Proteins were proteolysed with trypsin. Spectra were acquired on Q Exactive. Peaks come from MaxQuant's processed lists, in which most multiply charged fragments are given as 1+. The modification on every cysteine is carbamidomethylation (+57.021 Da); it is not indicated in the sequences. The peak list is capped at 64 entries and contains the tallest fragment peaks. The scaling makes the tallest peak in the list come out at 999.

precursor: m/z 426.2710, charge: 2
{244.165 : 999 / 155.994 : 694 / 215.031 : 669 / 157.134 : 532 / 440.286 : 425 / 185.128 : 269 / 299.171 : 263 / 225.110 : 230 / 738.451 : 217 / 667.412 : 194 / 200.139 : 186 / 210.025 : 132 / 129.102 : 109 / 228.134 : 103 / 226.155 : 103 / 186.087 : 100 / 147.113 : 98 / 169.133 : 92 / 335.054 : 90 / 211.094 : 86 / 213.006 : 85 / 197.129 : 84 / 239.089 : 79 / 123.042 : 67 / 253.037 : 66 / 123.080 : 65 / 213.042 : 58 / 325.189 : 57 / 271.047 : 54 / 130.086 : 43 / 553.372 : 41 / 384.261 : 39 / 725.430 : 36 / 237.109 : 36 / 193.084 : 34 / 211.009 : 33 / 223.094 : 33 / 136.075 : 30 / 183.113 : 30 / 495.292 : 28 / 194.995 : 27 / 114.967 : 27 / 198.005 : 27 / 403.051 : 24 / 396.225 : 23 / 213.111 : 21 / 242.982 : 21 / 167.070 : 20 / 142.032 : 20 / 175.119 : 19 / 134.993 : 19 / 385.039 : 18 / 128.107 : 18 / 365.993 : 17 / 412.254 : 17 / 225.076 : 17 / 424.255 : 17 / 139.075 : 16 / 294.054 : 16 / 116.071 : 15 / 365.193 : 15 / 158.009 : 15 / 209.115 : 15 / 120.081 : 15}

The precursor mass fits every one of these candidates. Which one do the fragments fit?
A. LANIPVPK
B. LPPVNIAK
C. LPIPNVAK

Choice A (LANIPVPK). Series b and y, matched ions: 9 for A, 2 for B and 2 for C.

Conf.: very high, 99%
Assigned peaks:
y1: 147.113
y2: 244.165
y4: 440.286
y5: 553.372
y6: 667.412
y7: 738.451
b2: 185.128
b3: 299.171
b4: 412.254
y1-H2O: 129.102
y1-NH3: 130.086
y2-H2O: 226.155
a2: 157.134
a4: 384.261
int PV-CO: 169.133
int AN: 186.087
int PV: 197.129
int NI-CO: 200.139
int NI: 228.134
int NIP: 325.189
int ANIP: 396.225
int NIPV: 424.255